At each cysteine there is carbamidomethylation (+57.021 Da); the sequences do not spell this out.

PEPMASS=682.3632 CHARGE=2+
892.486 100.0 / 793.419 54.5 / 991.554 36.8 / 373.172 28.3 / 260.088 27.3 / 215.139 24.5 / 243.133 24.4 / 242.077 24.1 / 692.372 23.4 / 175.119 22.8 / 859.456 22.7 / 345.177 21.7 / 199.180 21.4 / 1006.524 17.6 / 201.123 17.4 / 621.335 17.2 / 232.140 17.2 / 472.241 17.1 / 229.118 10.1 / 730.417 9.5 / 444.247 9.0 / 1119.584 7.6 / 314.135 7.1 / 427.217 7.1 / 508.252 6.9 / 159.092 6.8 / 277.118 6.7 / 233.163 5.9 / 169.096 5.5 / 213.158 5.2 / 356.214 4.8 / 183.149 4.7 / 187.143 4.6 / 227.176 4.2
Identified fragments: y1 = 175.12 | VT internal = 201.12 | LV internal = 213.16 | DL internal = 229.12 | y2 = 232.14 | b3-H2O = 242.08 | b3 = 260.09 | FE internal = 277.12 | a4 = 345.18 | b4 = 373.17 | a5 = 444.25 | b5 = 472.24 | y4 = 508.25 | y5 = 621.34 | y6 = 692.37 | y7 = 793.42 | y8 = 892.49 | y9 = 991.55
Matches: {"GSDLVVTAIFEGR": 0.99}
Mods: none
Precursor mass error: -1.8 ppm
Intensity explained: 71%
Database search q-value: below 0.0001
Protein: Glutamate synthase small chain (gltD, G3XD09)
Residues: 453-465
Protein's organism: Pseudomonas aeruginosa
Precursor neutral mass: 1362.712 Da

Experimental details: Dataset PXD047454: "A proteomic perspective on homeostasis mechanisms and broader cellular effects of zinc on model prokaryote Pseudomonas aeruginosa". Taxonomy: Pseudomonas aeruginosa PAO1. Proteomic study of how zinc availability affects Pseudomonas aeruginosa, comparing cultures grown in M9 minimal medium with or without 14.2 µM added Zn2+. Strain MPAO1 and a cntM knockout unable to make the zinc-complexing metabolite pseudopaline were used, with biological triplicates analysed by both DDA and DIA. Conditions of this sample: material: cells; medium: M9 minimal medium; time: 16 h (mid-log phase). Enzyme: trypsin. Instrument = Q Exactive.